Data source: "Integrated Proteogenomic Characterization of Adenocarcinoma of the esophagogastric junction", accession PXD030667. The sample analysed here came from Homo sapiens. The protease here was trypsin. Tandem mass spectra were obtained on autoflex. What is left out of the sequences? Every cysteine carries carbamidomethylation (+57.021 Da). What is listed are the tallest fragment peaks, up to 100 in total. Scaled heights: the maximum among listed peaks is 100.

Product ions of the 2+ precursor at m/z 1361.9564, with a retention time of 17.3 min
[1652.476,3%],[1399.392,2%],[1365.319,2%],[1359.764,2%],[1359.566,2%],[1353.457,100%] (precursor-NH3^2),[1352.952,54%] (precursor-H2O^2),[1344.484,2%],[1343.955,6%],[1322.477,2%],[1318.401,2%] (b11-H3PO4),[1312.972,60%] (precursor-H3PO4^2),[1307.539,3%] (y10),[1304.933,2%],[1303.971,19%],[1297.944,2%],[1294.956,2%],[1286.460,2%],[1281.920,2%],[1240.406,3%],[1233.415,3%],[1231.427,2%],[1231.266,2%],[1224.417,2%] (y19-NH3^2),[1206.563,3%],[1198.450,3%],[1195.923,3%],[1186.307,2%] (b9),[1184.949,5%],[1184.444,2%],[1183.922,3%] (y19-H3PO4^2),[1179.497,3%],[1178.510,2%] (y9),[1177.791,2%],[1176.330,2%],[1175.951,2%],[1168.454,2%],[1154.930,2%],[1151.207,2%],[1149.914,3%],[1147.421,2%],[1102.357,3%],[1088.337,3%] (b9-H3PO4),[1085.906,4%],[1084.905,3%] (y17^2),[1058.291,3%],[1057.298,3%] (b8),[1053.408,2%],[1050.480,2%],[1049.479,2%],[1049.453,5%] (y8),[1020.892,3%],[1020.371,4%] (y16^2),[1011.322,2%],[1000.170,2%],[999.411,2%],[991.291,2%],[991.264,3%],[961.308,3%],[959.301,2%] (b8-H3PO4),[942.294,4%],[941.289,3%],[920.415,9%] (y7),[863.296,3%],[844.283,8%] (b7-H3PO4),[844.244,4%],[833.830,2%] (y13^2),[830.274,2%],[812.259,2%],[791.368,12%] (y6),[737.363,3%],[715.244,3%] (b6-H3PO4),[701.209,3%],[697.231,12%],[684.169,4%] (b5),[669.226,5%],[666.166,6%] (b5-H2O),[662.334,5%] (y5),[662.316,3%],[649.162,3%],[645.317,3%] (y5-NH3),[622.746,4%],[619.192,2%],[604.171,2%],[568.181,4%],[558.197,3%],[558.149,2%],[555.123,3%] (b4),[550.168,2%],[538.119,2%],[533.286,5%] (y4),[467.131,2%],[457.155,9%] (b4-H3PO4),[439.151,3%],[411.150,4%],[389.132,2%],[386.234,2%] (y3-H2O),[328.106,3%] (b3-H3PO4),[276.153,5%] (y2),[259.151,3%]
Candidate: EES[Phospho]EEEEDEDDEEEEEEEKEK (99%)
Calculated mass: 2721.9186 Da | Precursor mass error: -7.5 ppm | Intensity explained: 60% | Bonds covered: 12 of 20 | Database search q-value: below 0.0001 | Organism: Homo sapiens | Order not fixed by the main ion series: E1-E4, E6-D8, E18-K19, E20-K21